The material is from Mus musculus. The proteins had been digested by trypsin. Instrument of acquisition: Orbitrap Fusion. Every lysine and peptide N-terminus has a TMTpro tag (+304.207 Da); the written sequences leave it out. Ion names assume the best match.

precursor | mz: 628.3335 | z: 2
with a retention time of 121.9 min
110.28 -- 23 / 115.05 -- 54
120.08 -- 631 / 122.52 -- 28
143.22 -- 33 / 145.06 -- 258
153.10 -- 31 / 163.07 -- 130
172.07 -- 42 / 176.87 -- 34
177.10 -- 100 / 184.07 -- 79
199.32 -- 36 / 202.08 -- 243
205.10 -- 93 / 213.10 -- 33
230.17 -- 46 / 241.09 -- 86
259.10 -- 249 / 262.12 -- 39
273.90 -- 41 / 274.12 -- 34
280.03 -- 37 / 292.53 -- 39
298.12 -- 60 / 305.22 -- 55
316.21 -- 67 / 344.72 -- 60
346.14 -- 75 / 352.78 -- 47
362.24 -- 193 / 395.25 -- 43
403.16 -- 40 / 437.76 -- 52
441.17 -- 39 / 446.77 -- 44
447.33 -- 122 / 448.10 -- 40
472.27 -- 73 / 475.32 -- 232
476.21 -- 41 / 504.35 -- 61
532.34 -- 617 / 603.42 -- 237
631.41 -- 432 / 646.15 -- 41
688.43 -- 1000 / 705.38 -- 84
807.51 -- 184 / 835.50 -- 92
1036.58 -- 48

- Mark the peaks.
  * 163.07 = y2 +GS
* 362.24 = b1 +G
* 475.32 = b2 +L
* 532.34 = b3 +G
* 631.41 = b4 +V
* 688.43 = b5 +G
* 835.50 = b6 +F
* 1036.58 = b9 +GSG
* 145.06 = y2-18
* 202.08 = y3-18
* 259.10 = y4-18
* 346.14 = y5-18
* 403.16 = y6-18
* 447.33 = a2
* 504.35 = a3
* 603.42 = a4
* 807.51 = a6
* 115.05 = internal-GG
* 172.07 = internal-GGG
* 177.10 = internal-GF-28
* 205.10 = internal-GF
* 262.12 = internal-GFG
* 120.08 = Imm-F
* 305.22 = tag ion

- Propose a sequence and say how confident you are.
  GLGVGFGSGGGS
ID confidence: secure, 99%
Alternatives: none close

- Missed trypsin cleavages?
  No.

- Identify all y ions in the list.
  y2.

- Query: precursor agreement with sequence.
  The calculated m/z comes out at 628.3337, for an error of -0.4 ppm.